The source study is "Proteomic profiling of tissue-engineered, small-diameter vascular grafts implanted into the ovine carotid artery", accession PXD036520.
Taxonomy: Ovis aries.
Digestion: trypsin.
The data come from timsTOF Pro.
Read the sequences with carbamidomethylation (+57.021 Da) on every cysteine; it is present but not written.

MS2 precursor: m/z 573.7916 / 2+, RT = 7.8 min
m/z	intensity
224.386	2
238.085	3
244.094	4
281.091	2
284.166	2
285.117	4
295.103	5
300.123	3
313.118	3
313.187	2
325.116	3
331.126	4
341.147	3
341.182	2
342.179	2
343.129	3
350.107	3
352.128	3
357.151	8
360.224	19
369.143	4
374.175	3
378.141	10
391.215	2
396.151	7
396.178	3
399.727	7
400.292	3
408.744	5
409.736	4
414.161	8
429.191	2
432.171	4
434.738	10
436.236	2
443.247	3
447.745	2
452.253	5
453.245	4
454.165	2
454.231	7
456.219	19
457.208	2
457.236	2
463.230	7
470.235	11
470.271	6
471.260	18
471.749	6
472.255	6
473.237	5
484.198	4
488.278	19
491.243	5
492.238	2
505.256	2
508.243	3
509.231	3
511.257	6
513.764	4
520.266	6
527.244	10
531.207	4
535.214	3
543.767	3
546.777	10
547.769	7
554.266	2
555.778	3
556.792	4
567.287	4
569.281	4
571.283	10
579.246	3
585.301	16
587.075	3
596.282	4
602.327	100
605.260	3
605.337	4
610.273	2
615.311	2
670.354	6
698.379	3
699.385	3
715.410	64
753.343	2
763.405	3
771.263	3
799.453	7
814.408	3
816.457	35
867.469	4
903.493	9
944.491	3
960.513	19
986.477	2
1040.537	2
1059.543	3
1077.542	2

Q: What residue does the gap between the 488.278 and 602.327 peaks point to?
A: Difference 114.049, in line with asparagine (N) (residue mass 114.043).

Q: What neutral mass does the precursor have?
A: It comes to 1145.569 Da, via (m/z − 1.00728) × 2.

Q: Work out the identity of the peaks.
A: 360.22 -> y(3); 488.28 -> y(4); 602.33 -> y(5); 715.41 -> y(6); 816.46 -> y(7); 903.49 -> y(8); 452.25 -> y(8) 2+; 960.51 -> y(9); 244.09 -> b(3); 331.13 -> b(4); 432.17 -> b(5); 470.27 -> y(4)-H2O; 471.26 -> y(4)-NH3; 585.30 -> y(5)-NH3; 698.38 -> y(6)-NH3; 399.73 -> y(7)-H2O 2+; 443.25 -> y(8)-H2O 2+; 471.75 -> y(9)-H2O 2+; 472.26 -> y(9)-NH3 2+; 313.12 -> b(4)-H2O; 414.16 -> b(5)-H2O; 527.24 -> b(6)-H2O; 342.18 -> int. QNV; 357.15 -> int. NQN; 456.22 -> int. NQNV; 470.24 -> int. INQN

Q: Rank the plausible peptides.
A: ADGSTINQNVK
Certainty: confident

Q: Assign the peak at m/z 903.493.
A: It is y(8) at m/z 903.493: the last 8 residues (STINQNVK), charge 1+.

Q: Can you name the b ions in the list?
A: b3, b4 and b5.

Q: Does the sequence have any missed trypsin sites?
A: Zero.

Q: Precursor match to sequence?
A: The calculated m/z is 573.7911, so the error is +0.9 ppm.